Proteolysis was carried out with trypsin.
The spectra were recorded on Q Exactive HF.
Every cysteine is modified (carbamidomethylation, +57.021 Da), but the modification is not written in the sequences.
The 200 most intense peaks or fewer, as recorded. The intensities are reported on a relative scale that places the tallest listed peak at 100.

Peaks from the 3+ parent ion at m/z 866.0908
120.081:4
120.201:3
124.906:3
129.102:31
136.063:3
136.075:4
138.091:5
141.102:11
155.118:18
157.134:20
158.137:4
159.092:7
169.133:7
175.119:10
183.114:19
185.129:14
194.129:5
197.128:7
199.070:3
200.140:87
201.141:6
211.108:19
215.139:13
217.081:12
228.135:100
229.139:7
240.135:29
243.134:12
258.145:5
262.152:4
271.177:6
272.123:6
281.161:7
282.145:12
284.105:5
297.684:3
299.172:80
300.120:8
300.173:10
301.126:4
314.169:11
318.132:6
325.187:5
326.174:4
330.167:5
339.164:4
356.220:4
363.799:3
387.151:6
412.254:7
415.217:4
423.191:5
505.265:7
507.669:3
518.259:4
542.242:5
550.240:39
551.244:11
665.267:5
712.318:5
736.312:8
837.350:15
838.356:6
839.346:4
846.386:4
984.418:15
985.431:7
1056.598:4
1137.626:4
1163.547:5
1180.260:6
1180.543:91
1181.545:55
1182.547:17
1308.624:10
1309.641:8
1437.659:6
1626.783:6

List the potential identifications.
NLAIELTDTSTEKPVFTADCQSR (high)

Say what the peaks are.
120.081 (immonium F), 157.134 (internal-LA-CO), 158.137 (internal-LA-CO iso1), 169.133 (internal-PV-CO), 175.119 (y1), 185.129 (internal-LA), 197.128 (internal-PV), 199.070 (internal-TD-H2O), 200.140 (a2), 201.141 (a2 iso1), 211.108 (b2-NH3), 215.139 (internal-LT), 217.081 (internal-TD), 228.135 (b2), 229.139 (b2 iso1), 240.135 (internal-EK-H2O), 243.134 (internal-IE), 258.145 (internal-EK), 262.152 (y2), 271.177 (a3), 281.161 (b3-H2O), 282.145 (b3-NH3), 299.172 (b3), 300.120 (internal-TDT-H2O), 300.173 (b3 iso1), 314.169 (internal-AIE), 318.132 (internal-TDT), 330.167 (internal-LTD), 356.220 (internal-IEL), 412.254 (b4), 542.242 (y9^2), 550.240 (y4), 551.244 (y4 iso1), 665.267 (y5), 736.312 (y6), 837.350 (y7), 838.356 (y7 iso1), 984.418 (y8), 1180.543 (y10), 1181.545 (y10 iso1), 1182.547 (y10 iso2), 1308.624 (y11), 1437.659 (y12)

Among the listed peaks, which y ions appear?
y1, y2, y4, y5, y6, y7, y8, y9, y10, y11 and y12.

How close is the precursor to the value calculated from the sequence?
A theoretical m/z of 866.0902 puts the error at +0.7 ppm.

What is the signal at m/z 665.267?
That's y5 at m/z 665.267, in other words the last 5 residues (DCQSR), charge 1+.